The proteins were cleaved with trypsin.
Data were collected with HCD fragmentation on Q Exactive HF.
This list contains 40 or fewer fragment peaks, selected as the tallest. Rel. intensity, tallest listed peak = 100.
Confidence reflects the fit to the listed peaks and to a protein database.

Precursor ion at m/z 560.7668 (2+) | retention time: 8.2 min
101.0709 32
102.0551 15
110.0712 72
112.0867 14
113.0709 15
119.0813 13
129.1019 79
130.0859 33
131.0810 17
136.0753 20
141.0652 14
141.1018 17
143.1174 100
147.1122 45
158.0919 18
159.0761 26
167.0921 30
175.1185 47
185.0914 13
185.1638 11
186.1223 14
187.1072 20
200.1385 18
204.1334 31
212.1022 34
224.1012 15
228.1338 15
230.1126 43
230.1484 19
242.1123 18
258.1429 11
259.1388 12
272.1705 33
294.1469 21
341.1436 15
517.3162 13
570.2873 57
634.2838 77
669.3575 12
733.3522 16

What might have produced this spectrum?
GTTQVPNEM(+15.99)K, near certain, 99%

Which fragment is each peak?
y1+ 147.1122; y2+ 294.1469; y5+ 634.2838; y6+ 733.3522; b2+ 159.0761; y1-H2O+ 129.1019; y1-NH3+ 130.0859; y2-CH4SO+ 230.1484; y5-CH4SO+ 570.2873; y6-CH4SO+ 669.3575; b2-H2O+ 141.0652; b3-H2O+ 242.1123; a2+ 131.0810; internal-PNE 341.1436; imm. Q 101.0709; imm. E 102.0551

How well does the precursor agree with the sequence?
A theoretical m/z of 560.7688 puts the error at -3.5 ppm.